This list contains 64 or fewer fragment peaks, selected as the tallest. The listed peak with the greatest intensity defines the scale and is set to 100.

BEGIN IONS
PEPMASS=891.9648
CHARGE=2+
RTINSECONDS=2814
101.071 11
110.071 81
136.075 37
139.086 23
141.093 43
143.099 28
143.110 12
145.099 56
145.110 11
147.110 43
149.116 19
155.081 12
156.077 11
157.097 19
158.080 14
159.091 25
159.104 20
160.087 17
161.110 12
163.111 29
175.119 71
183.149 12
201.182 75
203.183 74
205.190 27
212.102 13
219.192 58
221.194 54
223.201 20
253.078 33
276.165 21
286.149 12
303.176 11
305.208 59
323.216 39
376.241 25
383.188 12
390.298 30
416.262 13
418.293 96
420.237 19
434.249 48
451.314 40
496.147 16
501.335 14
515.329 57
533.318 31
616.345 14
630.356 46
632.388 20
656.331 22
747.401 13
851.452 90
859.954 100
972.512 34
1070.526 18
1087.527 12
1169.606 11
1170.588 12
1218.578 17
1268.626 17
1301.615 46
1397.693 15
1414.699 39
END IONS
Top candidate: (itraq8)-IM(ox)MDNIDDVLQR (0.75) / (itraq8)-IMM(ox)DNIDDVLQR (0.15)
Localization is not certain.
Precursor neutral mass: 1781.915 Da
Annotated peaks for the leading candidate: y1 (175.119) | y2 (303.176) | y3 (416.262) | y4 (515.329) | y5 (630.356) | y8 (972.512) | y9 (1087.527) | y10 (1218.578) | b1 (418.293) | y2-NH3 (286.149) | y9-NH3 (1070.526) | y11-CH4SO (1301.615) | b2-CH4SO (501.335) | b4-CH4SO (747.401) | a1 (390.298) | precursor-CH4SO^2 (859.954) | Imm-Q (101.071)

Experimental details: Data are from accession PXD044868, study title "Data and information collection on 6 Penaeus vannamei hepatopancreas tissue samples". Sample organism: Penaeus vannamei. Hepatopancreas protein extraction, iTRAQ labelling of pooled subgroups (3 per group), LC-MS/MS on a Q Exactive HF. Conditions of this sample: material: hepatopancreas; treatment: white spot syndrome virus infection; time: 12 h post infection. The peptides result from digestion with trypsin. These spectra were measured on Q Exactive HF.